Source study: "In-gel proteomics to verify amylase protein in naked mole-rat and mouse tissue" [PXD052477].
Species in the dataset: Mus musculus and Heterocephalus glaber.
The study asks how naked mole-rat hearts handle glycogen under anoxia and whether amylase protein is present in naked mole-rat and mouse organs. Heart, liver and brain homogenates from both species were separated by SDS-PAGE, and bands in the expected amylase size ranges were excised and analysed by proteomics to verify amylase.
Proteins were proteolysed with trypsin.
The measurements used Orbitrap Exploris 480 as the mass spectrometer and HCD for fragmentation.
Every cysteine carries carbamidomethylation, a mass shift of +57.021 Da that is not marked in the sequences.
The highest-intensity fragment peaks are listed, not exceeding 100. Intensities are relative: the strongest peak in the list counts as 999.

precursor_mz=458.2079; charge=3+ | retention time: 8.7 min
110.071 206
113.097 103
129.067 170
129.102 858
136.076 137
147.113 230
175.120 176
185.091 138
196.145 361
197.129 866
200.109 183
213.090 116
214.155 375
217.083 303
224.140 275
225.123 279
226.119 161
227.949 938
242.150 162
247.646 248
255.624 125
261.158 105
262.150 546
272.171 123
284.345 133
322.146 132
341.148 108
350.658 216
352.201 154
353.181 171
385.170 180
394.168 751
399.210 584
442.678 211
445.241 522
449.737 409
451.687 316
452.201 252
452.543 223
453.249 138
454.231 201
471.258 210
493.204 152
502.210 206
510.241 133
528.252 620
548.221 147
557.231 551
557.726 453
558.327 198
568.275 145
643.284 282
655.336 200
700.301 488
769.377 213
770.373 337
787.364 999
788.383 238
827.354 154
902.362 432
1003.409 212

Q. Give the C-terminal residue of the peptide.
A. Residue: arginine (R).

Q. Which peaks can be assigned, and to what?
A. 110.071 is immonium H; 175.120 is y(1); 200.109 is y(3)(2+); 214.155 is a(2); 217.083 is int. TD; 224.140 is b(2)-18; 225.123 is b(2)-17; 242.150 is b(2); 255.624 is y(4)-18(2+); 262.150 is y(2); 322.146 is y(5)(2+); 350.658 is y(6)(2+); 352.201 is b(3)-18; 353.181 is b(3)-17; 385.170 is y(7)-18(2+); 394.168 is y(7)(2+); 399.210 is y(3); 442.678 is y(8)-18(2+); 451.687 is y(8)(2+); 452.201 is p-18(3+); 453.249 is b(4)-18; 454.231 is b(4)-17; 471.258 is b(4); 493.204 is y(9)-18(2+); 502.210 is y(9)(2+); 510.241 is y(4)-18; 528.252 is y(4); 557.231 is y(10)-18(2+); 557.726 is y(10)-17(2+); 568.275 is b(5)-18; 643.284 is y(5); 700.301 is y(6); 827.354 is b(8)-18; 902.362 is y(8); 1003.409 is y(9)

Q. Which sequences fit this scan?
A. QLQTDSGDEHSR
ID confidence: very strong
Could also be: none found

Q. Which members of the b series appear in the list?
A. b2 and b4.

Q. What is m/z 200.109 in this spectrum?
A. The peak at m/z 200.109 is the ion y(3)(2+), which here means the last 3 residues (HSR), charge 2+.

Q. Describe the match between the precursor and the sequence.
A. We calculate m/z 458.2078, so the error is +0.3 ppm.

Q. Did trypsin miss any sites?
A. Zero missed sites.